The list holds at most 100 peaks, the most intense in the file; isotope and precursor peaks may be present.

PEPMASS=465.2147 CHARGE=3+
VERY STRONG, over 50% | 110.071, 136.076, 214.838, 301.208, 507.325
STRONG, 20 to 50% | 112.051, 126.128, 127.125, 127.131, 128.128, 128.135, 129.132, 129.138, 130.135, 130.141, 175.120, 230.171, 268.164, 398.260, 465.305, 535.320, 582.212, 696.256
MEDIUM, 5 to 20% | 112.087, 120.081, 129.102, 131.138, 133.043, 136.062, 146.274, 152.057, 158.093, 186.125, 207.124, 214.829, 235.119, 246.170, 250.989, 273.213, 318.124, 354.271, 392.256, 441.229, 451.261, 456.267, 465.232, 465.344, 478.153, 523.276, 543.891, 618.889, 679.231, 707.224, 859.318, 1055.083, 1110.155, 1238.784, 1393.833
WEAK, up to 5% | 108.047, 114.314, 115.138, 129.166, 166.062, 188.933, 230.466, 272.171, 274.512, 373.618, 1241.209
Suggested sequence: [+229.1629]-APHYNSC[+57.0215]C[+57.0215]R, 99%
Modifications: a TMT 6/10/11-plex tag on the N-terminus, carbamidomethylation on C7 and carbamidomethylation on C8
Elemental formula: C54[13C]4H89N18[15N]O17S2
Precursor error: -0.5 ppm
Matched intensity: 72%
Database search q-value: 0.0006
Species: Homo sapiens
Neutral mass: 1392.622 Da
Annotation: imm H at 110.07 | imm R-NH3 at 112.09 | reporter ion at 126.13 | reporter ion at 127.13 | reporter ion at 127.13 | reporter ion at 128.13 | reporter ion at 128.14 | reporter ion at 129.13 | reporter ion at 129.14 | reporter ion at 130.14 | reporter ion at 130.14 | reporter ion at 131.14 | imm C(cam) at 133.04 | imm Y at 136.08 | y1-NH3 at 158.09 | y1 at 175.12 | int. PH-CO at 207.12 | intact tag at 230.17 | int. PH at 235.12 | b3²⁺ at 268.16 | a1 at 273.21 | b1 at 301.21 | y2-NH3 at 318.12 | b2 at 398.26 | b6-H2O²⁺ at 441.23 | y3-NH3 at 478.15 | a3 at 507.33 | b3 at 535.32 | y4 at 582.21 | y5-NH3 at 679.23 | y5 at 696.26 | y6 at 859.32

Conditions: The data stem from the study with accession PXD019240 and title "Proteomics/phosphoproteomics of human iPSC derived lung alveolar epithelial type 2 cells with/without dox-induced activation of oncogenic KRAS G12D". Organism(s): Homo sapiens. Sample conditions: strain: iPSC line with NKX2-1 GFP and SFTPC tdTomato reporters; material: iPSC-derived alveolar epithelial type 2 cells; genotype: doxycycline-inducible KRAS G12D in AAVS1; extract: whole proteome; tmt mix: doxycycline vs vehicle. The protein sample was treated with trypsin for digestion. Spectra were acquired on Q Exactive HF-X. Fragments with a clear isotope pattern were recalculated as singly charged ions.